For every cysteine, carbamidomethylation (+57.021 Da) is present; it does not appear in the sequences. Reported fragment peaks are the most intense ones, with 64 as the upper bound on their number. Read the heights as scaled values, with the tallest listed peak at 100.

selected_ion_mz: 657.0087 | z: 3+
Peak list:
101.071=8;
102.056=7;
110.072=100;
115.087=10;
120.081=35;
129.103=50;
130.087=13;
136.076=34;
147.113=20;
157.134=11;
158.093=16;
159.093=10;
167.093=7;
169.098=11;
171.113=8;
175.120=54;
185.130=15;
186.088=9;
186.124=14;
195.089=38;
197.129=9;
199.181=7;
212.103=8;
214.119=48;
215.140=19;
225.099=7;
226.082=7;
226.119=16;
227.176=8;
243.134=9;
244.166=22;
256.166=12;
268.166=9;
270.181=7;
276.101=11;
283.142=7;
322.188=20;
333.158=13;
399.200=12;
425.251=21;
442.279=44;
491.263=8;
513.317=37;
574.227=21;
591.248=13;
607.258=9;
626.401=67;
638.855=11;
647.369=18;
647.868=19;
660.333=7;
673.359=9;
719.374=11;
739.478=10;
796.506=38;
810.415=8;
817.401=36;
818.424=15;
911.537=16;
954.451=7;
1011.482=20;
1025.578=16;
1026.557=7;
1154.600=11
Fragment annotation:
- 175.12: y1
- 442.28: y4
- 513.32: y5
- 626.40: y6
- 739.48: y7
- 796.51: y8
- 911.54: y9
- 1025.58: y10
- 195.09: b2
- 574.23: b5
- 158.09: y1-NH3
- 425.25: y4-NH3
- 399.20: b7-H2O²⁺
- 607.26: b11-NH3²⁺
- 167.09: a2
- 157.13: int. IA-CO
- 169.10: int. AP
- 171.11: int. GI
- 185.13: int. IA
- 199.18: int. II-CO
- 215.14: int. LE-CO
- 226.12: int. APG
- 227.18: int. II
- 243.13: int. LE
- 268.17: int. PGI
- 102.06: imm. E
- 110.07: imm. H
- 136.08: imm. Y
Leading candidate: HGTYDKLENDGIIAPGIR - high, 99%
Theoretical neutral mass: 1968.0065 Da; Mass error: -1.1 ppm; Matched intensity: 55%; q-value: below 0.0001; Organism: Neurospora crassa; Precursor neutral mass: 1968.004 Da; Residues the ladder does not order: H1-G2, T3-D5, K6-E8, P15-I17

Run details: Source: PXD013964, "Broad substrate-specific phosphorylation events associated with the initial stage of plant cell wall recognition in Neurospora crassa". The biological material was derived from Neurospora crassa. Protein digestion was performed with trypsin. Acquisition instrument: Q Exactive.